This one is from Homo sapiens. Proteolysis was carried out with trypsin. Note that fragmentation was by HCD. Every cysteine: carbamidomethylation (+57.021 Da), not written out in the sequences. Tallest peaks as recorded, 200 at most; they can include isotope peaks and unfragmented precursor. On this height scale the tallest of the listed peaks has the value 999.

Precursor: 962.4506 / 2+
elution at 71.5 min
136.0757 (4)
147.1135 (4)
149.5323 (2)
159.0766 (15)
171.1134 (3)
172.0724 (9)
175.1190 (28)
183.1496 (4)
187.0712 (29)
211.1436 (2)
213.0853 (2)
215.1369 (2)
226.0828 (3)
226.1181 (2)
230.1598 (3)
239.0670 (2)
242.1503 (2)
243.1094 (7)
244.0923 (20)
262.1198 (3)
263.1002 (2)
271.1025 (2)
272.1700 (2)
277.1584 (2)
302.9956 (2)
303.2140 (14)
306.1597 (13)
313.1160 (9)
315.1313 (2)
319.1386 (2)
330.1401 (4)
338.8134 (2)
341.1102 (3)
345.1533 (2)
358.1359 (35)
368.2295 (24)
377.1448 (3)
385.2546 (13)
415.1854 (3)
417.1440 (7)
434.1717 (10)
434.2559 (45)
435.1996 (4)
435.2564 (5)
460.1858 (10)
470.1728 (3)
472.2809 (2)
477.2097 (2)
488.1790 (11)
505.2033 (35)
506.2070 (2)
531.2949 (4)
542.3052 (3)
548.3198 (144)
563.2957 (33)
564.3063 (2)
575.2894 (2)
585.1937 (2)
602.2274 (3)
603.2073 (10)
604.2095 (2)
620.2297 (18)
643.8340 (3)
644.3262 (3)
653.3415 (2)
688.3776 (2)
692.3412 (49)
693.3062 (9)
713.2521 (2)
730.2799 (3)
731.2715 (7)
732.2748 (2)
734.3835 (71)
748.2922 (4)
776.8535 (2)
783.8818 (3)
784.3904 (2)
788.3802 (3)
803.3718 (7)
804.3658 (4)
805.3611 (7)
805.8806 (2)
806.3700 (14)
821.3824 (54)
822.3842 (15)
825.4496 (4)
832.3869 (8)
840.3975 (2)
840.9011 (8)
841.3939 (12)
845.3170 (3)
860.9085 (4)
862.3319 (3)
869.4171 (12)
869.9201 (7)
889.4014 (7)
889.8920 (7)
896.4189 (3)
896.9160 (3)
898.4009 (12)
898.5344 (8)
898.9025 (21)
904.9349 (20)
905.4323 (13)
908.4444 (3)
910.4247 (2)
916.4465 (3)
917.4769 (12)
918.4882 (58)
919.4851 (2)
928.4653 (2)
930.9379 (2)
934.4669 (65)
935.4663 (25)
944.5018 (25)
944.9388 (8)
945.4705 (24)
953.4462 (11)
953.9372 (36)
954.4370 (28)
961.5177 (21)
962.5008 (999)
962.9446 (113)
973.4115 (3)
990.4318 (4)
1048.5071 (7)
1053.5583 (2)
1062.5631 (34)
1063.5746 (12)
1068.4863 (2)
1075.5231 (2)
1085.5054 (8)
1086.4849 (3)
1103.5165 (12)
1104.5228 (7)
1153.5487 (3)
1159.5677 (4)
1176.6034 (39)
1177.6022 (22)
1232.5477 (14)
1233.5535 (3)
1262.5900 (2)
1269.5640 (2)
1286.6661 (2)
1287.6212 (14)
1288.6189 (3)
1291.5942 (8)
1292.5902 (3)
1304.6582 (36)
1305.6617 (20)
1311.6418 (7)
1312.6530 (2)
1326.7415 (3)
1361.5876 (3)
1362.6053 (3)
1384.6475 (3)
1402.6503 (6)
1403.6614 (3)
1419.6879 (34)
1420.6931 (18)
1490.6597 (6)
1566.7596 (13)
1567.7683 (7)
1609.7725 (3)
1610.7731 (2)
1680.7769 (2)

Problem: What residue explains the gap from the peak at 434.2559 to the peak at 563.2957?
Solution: That is a gap of 129.0398, so it matches glutamate (E) (residue mass 129.0426).

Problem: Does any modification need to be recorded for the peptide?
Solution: No reportable modification.

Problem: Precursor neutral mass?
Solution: The calculation (m/z − 1.00728) × 2 returns 1922.887 Da.

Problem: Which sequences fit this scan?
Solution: DAGNFDQNKLEEEMRK
Estimated confidence: 0.99

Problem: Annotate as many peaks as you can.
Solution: [(147.11, "y1"), (303.21, "y2"), (434.26, "y3"), (563.30, "y4"), (692.34, "y5"), (821.38, "y6"), (934.47, "y7"), (1062.56, "y8"), (1176.60, "y9"), (1304.66, "y10"), (1419.69, "y11"), (1566.76, "y12"), (783.88, "y12++"), (840.90, "y13++"), (869.42, "y14++"), (904.93, "y15++"), (187.07, "b2"), (244.09, "b3"), (358.14, "b4"), (505.20, "b5"), (620.23, "b6"), (748.29, "b7"), (862.33, "b8"), (990.43, "b9"), (1103.52, "b10"), (1232.55, "b11"), (1361.59, "b12"), (1490.66, "b13"), (889.40, "b15++"), (803.37, "y6-H2O"), (916.45, "y7-H2O"), (1159.57, "y9-NH3"), (1286.67, "y10-H2O"), (1287.62, "y10-NH3"), (643.83, "y10-H2O++"), (644.33, "y10-NH3++"), (1402.65, "y11-NH3"), (832.39, "y13-NH3++"), (860.91, "y14-NH3++"), (896.42, "y15-NH3++"), (226.08, "b3-H2O"), (341.11, "b4-NH3"), (488.18, "b5-NH3"), (602.23, "b6-H2O"), (603.21, "b6-NH3"), (730.28, "b7-H2O"), (731.27, "b7-NH3"), (845.32, "b8-NH3"), (973.41, "b9-NH3"), (1085.51, "b10-H2O"), (1086.48, "b10-NH3"), (159.08, "a2"), (330.14, "a4"), (477.21, "a5"), (1075.52, "a10"), (953.45, "prec-H2O++"), (953.94, "prec-NH3++"), (172.07, "internal GN"), (243.11, "internal QN"), (262.12, "internal NF"), (263.10, "internal FD"), (319.14, "internal GNF"), (377.14, "internal NFD"), (435.26, "y3 13C"), (506.21, "b5 13C"), (604.21, "b6-NH3 13C"), (732.27, "b7-NH3 13C"), (784.39, "y12++ 13C"), (822.38, "y6 13C"), (869.92, "y14++ 13C"), (896.92, "y15-NH3++ 13C"), (905.43, "y15++ 13C"), (935.47, "y7 13C"), (954.44, "prec-NH3++ 13C"), (1063.57, "y8 13C"), (1104.52, "b10 13C"), (1177.60, "y9 13C"), (1233.55, "b11 13C"), (1288.62, "y10-NH3 13C"), (1305.66, "y10 13C"), (1403.66, "y11-NH3 13C"), (1420.69, "y11 13C"), (1567.77, "y12 13C")]

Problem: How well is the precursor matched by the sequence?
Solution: Calculation gives m/z 962.4469, hence an error of +3.8 ppm.

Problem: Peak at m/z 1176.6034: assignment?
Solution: That peak, m/z 1176.6034, is y9: the last 9 residues (NKLEEEMRK), charge 1+.